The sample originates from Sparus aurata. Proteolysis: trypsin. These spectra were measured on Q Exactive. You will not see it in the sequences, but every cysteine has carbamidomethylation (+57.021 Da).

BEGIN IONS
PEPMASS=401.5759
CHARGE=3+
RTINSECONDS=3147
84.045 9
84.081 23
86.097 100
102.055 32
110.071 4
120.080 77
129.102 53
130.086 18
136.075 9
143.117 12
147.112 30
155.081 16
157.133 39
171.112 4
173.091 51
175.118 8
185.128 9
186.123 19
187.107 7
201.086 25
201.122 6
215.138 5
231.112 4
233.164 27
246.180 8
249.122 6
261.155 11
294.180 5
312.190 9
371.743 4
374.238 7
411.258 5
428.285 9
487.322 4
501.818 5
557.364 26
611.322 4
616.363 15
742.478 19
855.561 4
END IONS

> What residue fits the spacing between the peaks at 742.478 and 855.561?
The residue mass of leucine or isoleucine (L/I) is 113.084, which matches the gap of 113.083.

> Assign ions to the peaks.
[(84.05, "E-H2O immonium"), (84.08, "K-NH3 immonium"), (86.10, "L/I immonium"), (102.06, "E immonium"), (120.08, "F immonium"), (129.10, "y1-H2O"), (130.09, "y1-NH3"), (143.12, "internal LG-CO"), (147.11, "y1"), (171.11, "internal LG"), (173.09, "a2"), (186.12, "internal GK"), (201.09, "b2"), (215.14, "internal TI"), (246.18, "y2"), (294.18, "internal PTI-H2O"), (312.19, "internal PTI"), (371.74, "y7++"), (411.26, "internal PTIV"), (428.29, "y8++"), (501.82, "y9++"), (557.36, "y5"), (742.48, "y7"), (855.56, "y8")]

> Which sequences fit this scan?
{"AEFLGKPTIVK": 0.99}
Further peaks fit a co-eluting peptide: AIEILGGK/2 at m/z 400.75, with b2 185.13, y3 261.16, y4 374.24, y5 487.32, y6 616.36